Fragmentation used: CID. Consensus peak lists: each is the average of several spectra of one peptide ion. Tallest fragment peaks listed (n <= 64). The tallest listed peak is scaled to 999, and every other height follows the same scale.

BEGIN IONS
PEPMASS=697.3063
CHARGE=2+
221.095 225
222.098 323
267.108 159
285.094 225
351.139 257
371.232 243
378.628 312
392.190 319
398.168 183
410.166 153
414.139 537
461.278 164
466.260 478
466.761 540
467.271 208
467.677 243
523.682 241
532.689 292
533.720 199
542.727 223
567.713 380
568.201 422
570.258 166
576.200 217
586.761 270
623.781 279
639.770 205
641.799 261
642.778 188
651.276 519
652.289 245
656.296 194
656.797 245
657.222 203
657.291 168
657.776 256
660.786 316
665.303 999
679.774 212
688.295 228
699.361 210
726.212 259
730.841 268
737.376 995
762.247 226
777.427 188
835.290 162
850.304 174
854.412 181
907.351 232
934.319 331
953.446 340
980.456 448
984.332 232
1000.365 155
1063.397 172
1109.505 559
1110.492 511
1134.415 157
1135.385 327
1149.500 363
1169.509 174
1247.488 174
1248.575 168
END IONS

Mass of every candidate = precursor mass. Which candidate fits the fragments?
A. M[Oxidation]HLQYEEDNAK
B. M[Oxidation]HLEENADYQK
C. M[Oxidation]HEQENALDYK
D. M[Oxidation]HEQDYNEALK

M[Oxidation]HEQDYNEALK, choice D. Matched b and y ions by option: 4 for A, 5 for B, 7 for C and 13 for D.

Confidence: 0.99
Ion assignments: b2 285.09, b3 414.14, b7²⁺ 467.68, b8-NH3²⁺ 523.68, b9²⁺ 567.71, y10²⁺ 623.78, b5 657.22, precursor-CH4SO²⁺ 665.30, precursor-H2O²⁺ 688.30, y6 737.38, b7 934.32, y8 980.46, b8 1063.40, y9 1109.51, y9 iso1 1110.49, b9 1134.42, b10 1247.49